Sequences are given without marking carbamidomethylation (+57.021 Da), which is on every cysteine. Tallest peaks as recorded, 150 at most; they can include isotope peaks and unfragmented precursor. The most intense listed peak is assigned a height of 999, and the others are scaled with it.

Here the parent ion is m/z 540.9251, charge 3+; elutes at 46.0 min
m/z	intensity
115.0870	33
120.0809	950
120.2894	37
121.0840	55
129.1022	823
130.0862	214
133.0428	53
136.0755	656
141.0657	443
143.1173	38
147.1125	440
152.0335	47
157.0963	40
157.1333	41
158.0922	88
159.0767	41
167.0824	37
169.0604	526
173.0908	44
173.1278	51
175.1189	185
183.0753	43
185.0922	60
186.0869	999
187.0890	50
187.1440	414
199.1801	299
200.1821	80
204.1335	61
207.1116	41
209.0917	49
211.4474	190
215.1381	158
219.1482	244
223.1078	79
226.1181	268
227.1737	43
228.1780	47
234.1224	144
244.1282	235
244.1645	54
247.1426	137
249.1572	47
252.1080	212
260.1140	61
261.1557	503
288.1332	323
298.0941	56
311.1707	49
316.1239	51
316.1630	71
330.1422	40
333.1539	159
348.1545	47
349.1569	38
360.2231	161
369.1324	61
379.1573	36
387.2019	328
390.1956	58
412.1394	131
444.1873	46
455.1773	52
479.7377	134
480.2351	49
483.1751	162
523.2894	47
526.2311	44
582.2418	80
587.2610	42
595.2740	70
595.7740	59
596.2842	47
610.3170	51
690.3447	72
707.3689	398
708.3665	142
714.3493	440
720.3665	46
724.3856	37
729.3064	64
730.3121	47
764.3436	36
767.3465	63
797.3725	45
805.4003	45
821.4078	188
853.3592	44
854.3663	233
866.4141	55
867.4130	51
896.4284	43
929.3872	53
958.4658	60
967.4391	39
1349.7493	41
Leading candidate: ANFVACHNPSYVNK, confident
PTMs: only the fixed ones | Backbone bonds with an ion: 11 of 13 | Measured neutral mass: 1619.753 Da
Peaks accounted for:
ion	m/z
immonium F	120.0809
immonium F 13C	121.0840
y1-H2O	129.1022
y1-NH3	130.0862
immonium C(cam)	133.0428
immonium Y	136.0755
y1	147.1125
int(PS-CO)	157.0963
a2	158.0922
int(PS-H2O)	167.0824
b2-NH3	169.0604
int(PS)	185.0922
b2	186.0869
b2 13C	187.0890
int(FV-CO)	219.1482
y2-NH3	244.1282
int(FV)	247.1426
int(HN)	252.1080
y2	261.1557
int(CH)	298.0941
b3-NH3	316.1239
int(PSY-H2O)	330.1422
b3	333.1539
int(PSY)	348.1545
y3	360.2231
int(ACH)	369.1324
int(CHN)	412.1394
y8++	479.7377
y8++ 13C	480.2351
int(ACHN)	483.1751
y4	523.2894
y10++	595.2740
y10++ 13C	595.7740
y5	610.3170
y6-NH3	690.3447
y6	707.3689
y6 13C	708.3665
b13-NH3++	729.3064
y7	821.4078
y8	958.4658

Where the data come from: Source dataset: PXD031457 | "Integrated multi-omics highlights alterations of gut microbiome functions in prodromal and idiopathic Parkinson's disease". Sample details: organism: human gut metagenome; material: feces. Proteins were proteolysed with trypsin. Acquired on Q Exactive HF.